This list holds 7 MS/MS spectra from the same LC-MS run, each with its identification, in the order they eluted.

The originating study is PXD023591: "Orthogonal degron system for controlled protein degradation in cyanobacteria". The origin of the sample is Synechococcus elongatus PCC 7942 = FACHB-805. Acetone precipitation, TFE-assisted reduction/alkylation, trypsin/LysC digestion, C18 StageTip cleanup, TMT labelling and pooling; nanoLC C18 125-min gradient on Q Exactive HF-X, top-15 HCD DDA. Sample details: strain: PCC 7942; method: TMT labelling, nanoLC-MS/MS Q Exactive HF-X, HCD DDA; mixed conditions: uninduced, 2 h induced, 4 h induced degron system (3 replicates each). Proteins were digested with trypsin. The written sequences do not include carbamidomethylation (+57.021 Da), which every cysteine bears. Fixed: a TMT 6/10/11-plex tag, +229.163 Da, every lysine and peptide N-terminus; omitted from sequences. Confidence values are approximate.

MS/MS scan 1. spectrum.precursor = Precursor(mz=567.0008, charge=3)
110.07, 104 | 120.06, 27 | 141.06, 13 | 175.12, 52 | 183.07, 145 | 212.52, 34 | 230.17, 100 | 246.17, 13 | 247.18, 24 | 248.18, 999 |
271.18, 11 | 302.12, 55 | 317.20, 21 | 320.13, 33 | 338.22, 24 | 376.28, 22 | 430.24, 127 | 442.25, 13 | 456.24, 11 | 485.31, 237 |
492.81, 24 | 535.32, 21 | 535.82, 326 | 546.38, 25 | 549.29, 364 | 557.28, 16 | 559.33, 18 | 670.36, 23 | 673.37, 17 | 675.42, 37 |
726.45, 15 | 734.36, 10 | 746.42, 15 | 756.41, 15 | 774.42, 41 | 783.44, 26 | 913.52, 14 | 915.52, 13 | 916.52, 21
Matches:
  TIDGGTHIEGLK - 0.90
Backbone bonds with an ion: 7 of 11
Peaks accounted for:
mz,ion
110.07,immonium H
230.17,tag ion
774.42,b6
675.42,y4
546.38,y3
376.28,y1
559.33,b3
673.37,b5
756.41,b6-H2O
746.42,a6
456.24,b7++

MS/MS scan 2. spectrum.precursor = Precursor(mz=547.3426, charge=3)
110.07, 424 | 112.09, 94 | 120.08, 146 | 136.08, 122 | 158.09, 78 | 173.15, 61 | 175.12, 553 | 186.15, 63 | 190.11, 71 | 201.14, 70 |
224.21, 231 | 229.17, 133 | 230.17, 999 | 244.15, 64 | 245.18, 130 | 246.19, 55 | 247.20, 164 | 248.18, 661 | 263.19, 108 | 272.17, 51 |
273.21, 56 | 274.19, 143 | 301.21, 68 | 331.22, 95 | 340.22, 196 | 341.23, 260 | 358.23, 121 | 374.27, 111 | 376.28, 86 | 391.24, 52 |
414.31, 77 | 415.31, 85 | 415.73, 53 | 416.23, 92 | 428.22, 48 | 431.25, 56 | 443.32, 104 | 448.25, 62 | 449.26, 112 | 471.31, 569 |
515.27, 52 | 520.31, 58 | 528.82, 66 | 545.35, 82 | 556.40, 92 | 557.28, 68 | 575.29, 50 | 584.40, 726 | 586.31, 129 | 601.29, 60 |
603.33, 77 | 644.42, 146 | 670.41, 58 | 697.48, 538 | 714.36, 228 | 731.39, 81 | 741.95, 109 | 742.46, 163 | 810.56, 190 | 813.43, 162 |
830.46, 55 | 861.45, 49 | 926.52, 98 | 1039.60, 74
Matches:
  AGLILLVQASNRR - 0.99
Backbone bonds with an ion: 10 of 12; Protein match: DUF3352 domain-containing protein (Synpcc7942_0687, Q31QF0); Residues: 375-387
Peaks accounted for:
mz,ion
230.17,tag ion
584.40,b4
471.31,b3
175.12,y1
697.48,b5
714.36,y6-NH3
810.56,b6
813.43,y7-NH3
586.31,y5-NH3
358.23,b2
443.32,a3
926.52,y8-NH3
331.22,y2
112.09,immonium R-NH3
556.40,a4
731.39,y6
158.09,y1-NH3
603.33,y5
1039.60,y9-NH3
301.21,b1
528.82,y9++
670.41,y12++
273.21,a1
830.46,y7
415.73,y7++
515.27,y4-NH3

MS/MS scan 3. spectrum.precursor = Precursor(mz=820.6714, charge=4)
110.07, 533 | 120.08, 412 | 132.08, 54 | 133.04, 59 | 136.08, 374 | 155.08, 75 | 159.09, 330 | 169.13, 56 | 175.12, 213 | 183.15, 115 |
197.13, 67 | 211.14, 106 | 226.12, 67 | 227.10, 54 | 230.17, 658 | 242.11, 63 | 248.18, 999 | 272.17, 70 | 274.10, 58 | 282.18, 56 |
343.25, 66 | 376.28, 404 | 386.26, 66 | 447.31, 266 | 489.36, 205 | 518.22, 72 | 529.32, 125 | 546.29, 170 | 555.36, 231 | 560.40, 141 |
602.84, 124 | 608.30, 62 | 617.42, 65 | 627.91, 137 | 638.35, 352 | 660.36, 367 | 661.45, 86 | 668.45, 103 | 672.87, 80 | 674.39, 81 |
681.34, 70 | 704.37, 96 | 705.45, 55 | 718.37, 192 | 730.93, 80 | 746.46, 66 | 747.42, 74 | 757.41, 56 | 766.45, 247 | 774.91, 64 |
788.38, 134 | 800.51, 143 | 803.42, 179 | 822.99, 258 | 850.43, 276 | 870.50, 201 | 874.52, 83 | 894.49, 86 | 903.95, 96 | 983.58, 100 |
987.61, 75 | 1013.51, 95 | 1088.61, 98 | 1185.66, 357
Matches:
  HGVDPDPQGTQVDYAWVPGSFEIPLVAR - 0.90
Backbone bonds with an ion: 9 of 27; Protein match: 6,7-dimethyl-8-ribityllumazine synthase (ribH, Q31KZ5); Residues: 42-69
Peaks accounted for:
mz,ion
230.17,tag ion
110.07,immonium H
120.08,immonium F
136.08,immonium Y
1185.66,y11
638.35,b4
159.09,immonium W
850.43,b6
555.36,y5
175.12,y1
788.38,b13++
668.45,y6
1088.61,y10
518.22,int PGSFE
681.34,b11++
242.11,int PGS
608.30,b10-H2O++

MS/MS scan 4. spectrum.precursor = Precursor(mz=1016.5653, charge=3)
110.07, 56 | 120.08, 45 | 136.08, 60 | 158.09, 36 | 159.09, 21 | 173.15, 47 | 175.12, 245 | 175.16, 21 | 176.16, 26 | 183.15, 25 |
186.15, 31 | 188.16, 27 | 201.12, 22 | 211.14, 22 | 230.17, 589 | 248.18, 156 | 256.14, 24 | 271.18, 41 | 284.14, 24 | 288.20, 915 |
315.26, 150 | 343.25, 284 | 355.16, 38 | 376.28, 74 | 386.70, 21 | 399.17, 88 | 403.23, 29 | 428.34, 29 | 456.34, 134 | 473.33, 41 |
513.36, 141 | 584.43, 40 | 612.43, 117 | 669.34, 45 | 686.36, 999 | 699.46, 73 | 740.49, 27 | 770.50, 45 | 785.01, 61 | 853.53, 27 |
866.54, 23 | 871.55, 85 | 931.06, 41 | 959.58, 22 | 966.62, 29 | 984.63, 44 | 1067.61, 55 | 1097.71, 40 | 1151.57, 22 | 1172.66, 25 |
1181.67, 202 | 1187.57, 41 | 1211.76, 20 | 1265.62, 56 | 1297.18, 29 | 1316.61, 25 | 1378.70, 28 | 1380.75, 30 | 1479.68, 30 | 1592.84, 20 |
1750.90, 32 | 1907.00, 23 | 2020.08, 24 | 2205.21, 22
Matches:
  LLGVSATLINKYEGSEIDPWDIR - 0.99
Backbone bonds with an ion: 19 of 22; Protein match: Uncharacterized protein (Synpcc7942_0013, Q31SC4); Residues: 53-75
Peaks accounted for:
mz,ion
686.36,y5
288.20,y2
230.17,tag ion
343.25,b1
175.12,y1
1181.67,b18++
315.26,a1
513.36,b3
456.34,b2
612.43,b4
399.17,int DPW
871.55,b7
699.46,b5
785.01,b11++
136.08,immonium Y
1067.61,b16++
669.34,y5-NH3
770.50,b6
984.63,b8
271.18,y2-NH3
1187.57,y10
931.06,b13++
584.43,a4
1097.71,b9
158.09,y1-NH3
1380.75,b21++
1479.68,y12
403.23,y3
428.34,a2
966.62,b8-H2O
853.53,b7-H2O
1172.66,b18-H2O++
1316.61,y11
284.14,int PW
256.14,int PW-CO
866.54,b12++
959.58,b14++
159.09,immonium W
1211.76,b10

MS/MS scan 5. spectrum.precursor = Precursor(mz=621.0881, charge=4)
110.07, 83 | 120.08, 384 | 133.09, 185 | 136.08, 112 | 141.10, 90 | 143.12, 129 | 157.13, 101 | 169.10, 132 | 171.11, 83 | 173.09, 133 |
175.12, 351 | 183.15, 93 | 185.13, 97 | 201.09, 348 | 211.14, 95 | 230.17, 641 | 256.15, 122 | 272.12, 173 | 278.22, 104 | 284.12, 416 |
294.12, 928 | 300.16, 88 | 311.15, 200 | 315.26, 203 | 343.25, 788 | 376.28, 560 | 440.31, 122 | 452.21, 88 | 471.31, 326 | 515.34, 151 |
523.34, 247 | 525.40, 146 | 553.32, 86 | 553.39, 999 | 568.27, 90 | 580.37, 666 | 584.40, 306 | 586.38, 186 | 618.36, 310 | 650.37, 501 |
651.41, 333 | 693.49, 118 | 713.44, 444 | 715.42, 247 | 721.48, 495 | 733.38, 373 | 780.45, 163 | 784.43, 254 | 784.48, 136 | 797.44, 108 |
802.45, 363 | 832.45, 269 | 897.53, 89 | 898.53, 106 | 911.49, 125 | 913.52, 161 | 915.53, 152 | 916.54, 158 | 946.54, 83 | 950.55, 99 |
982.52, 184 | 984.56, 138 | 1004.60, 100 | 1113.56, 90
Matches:
  LAGIEAEAIAEAMANFPGIAHR - 0.99
Backbone bonds with an ion: 14 of 21; Protein match: UDP-N-acetylmuramoylalanine--D-glutamate ligase (murD, Q31MM2); Residues: 300-321
Peaks accounted for:
mz,ion
343.25,b1
230.17,tag ion
650.37,y6
713.44,b5
120.08,immonium F
175.12,y1
471.31,b3
584.40,b4
315.26,a1
982.52,y9
272.12,int AEA
913.52,b7
984.56,b8
784.48,b6
911.49,y8
797.44,y7
1113.56,y10
300.16,int GIE
553.32,y5
110.07,immonium H
Probable co-eluting peptide: LTAAESLLVNGSISVR (3+, m/z 620.37): b3 515.34, b4 586.38, y6 618.36, b5 715.42, b6 802.45, b7 915.53

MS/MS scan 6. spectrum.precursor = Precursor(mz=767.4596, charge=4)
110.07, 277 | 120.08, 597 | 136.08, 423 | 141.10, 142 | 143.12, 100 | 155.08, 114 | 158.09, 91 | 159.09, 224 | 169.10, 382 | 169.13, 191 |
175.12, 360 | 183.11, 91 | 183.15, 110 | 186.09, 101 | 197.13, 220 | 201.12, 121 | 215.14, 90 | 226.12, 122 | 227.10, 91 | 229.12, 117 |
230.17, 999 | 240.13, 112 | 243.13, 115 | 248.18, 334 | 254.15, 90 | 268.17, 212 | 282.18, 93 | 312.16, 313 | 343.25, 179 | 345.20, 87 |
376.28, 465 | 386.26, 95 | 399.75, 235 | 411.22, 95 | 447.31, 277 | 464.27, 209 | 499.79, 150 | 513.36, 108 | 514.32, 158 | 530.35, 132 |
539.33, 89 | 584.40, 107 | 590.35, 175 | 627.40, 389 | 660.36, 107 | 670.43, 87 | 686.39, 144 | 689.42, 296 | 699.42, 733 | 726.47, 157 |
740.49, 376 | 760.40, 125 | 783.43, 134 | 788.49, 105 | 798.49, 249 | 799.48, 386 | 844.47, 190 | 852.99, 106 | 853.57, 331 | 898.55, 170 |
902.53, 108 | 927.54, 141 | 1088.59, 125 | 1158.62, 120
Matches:
  GVQLLLPVDVVVADKFAPDANAK - 0.99
Backbone bonds with an ion: 10 of 22
Peaks accounted for:
mz,ion
230.17,tag ion
120.08,immonium F
376.28,y1
627.40,b4
740.49,b5
853.57,b6
312.16,int PVD
447.31,y2
844.47,y6
514.32,b3
902.53,y13++
852.99,y12++
411.22,int PVDV
386.26,b2

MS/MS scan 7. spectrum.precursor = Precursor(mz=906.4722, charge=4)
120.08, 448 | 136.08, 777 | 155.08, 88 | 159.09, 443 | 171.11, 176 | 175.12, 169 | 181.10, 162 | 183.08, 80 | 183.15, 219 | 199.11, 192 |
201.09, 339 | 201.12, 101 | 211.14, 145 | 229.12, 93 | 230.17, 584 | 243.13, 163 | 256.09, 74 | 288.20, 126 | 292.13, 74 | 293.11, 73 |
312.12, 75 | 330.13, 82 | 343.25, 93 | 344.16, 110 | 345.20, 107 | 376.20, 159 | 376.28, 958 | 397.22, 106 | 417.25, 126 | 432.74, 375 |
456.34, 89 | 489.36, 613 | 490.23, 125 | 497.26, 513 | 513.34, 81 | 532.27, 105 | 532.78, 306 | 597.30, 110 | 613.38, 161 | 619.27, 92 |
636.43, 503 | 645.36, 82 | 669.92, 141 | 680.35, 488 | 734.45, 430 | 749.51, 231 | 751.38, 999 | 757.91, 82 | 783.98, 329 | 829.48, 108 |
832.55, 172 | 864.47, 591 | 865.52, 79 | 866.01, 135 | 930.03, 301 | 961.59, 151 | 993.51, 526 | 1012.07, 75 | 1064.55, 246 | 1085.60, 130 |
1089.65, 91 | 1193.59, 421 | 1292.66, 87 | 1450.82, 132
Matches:
  TYADALEAEVADSFWPLPTYQEM[+15.9949]LFIK - 0.90
Backbone bonds with an ion: 12 of 26
Peaks accounted for:
mz,ion
751.38,b5
376.28,y1
136.08,immonium Y
489.36,y2
864.47,b6
230.17,tag ion
993.51,b7
636.43,y3
680.35,b4
120.08,immonium F
159.09,immonium W
1193.59,b9
201.09,int EA
1064.55,b8
749.51,y4
183.15,int PL-CO
199.11,int PT
171.11,int VA
832.55,y5-CH4SO
243.13,int LE
181.10,int PT-H2O
961.59,y6-CH4SO
211.14,int PL
1450.82,y10-CH4SO
490.23,int PTYQ
397.22,int WPL
201.12,int EV-CO
229.12,int EV
619.27,int PTYQE
1089.65,y7-CH4SO
1292.66,b10
330.13,int EAE
757.91,y10++
183.08,int EA-H2O
312.12,int EAE-H2O
292.13,int YQ